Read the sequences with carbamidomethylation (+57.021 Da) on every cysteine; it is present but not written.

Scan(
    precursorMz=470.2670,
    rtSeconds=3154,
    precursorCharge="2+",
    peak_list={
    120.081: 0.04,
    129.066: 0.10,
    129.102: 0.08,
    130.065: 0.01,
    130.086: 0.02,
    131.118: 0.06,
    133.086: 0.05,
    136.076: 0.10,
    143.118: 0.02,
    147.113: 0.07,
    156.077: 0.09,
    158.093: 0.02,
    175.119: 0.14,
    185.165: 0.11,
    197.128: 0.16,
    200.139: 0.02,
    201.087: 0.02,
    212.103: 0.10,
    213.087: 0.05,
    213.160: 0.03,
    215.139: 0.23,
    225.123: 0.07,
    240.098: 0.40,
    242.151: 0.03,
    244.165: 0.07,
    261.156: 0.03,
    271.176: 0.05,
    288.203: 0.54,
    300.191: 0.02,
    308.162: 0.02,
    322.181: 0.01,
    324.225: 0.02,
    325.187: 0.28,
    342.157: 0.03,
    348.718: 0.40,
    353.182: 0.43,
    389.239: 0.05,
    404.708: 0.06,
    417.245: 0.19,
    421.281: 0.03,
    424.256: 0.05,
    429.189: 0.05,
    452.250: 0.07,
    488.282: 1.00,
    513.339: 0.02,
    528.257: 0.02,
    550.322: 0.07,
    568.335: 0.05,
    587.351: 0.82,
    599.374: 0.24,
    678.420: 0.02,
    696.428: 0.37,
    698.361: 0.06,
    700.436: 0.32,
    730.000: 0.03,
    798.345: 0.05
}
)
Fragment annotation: 175.119: y1, 288.203: y2, 417.245: y3, 488.282: y4, 587.351: y5, 700.436: y6, 240.098: b2, 353.182: b3, 452.250: b4, 158.093: y1-NH3, 271.176: y2-NH3, 212.103: a2, 325.187: a3, 424.256: a4, 185.165: internal IV-CO, 201.087: internal AE, 213.160: internal IV, 242.151: internal QI
Rank 1: (-17.03)-QQIVAELR (almost certain, 99%)
Mods: cyclisation to pyroglutamate on the N-terminus | Molecular formula: C41H70N12O13 | Calculated monoisotopic mass: 938.5185 Da | Precursor mass error: +1.0 ppm | Intensity explained: 62% | Bonds covered: 6 of 7 | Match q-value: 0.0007 | Stretches of unproven order: Q1-Q2

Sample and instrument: Digestion of the proteins employed trypsin. The peptide ions were fragmented by HCD; the mass spectrometer was Q Exactive.